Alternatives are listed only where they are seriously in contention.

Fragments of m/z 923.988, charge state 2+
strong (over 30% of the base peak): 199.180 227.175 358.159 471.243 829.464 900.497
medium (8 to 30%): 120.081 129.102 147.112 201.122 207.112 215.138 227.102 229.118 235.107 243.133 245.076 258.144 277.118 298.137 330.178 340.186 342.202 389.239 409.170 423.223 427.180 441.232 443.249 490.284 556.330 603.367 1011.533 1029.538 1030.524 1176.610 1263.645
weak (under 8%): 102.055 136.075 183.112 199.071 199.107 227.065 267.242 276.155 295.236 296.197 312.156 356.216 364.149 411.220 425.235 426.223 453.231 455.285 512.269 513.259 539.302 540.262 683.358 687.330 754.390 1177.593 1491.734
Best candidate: LLEDLSFEAPELTLEK (near certain, 99%)
Modifications: none; Calculated mass: 1845.9612 Da; Matched intensity: 84%; Precursor neutral mass: 1845.961 Da; Residues whose order the peaks leave open: P10-E11
Fragment annotation: immonium E = 102.055, immonium F = 120.081, y1-H2O = 129.102, y1 = 147.112, int(LS-H2O) = 183.112, int(PE-CO) = 199.107, a2 = 199.180, int(LS) = 201.122, int(SF-CO) = 207.112, int(LT) = 215.138, int(ED-H2O) = 227.065, int(PE) = 227.102, b2 = 227.175, int(DL) = 229.118, int(SF) = 235.107, int(LE) = 243.133, int(ED) = 245.076, y2-H2O = 258.144, y2 = 276.155, int(FE) = 277.118, int(EAP) = 298.137, int(PEL) = 340.186, b3 = 356.216, int(LED) = 358.159, int(SFE) = 364.149, y3 = 389.239, int(APEL) = 411.220, int(EAPE) = 427.180, int(PELT) = 441.232, a4 = 443.249, b4-H2O = 453.231, b4 = 471.243, y4 = 490.284, y5 = 603.367, int(PELTLE) = 683.358, y7 = 829.464, y8 = 900.497, y9-H2O = 1011.533, y9 = 1029.538, y10 = 1176.610, y11 = 1263.645, y13 = 1491.734

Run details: The peptides result from digestion with trypsin. MS/MS acquired on Q Exactive. Charge deconvolution was applied to those fragments whose charge was readable.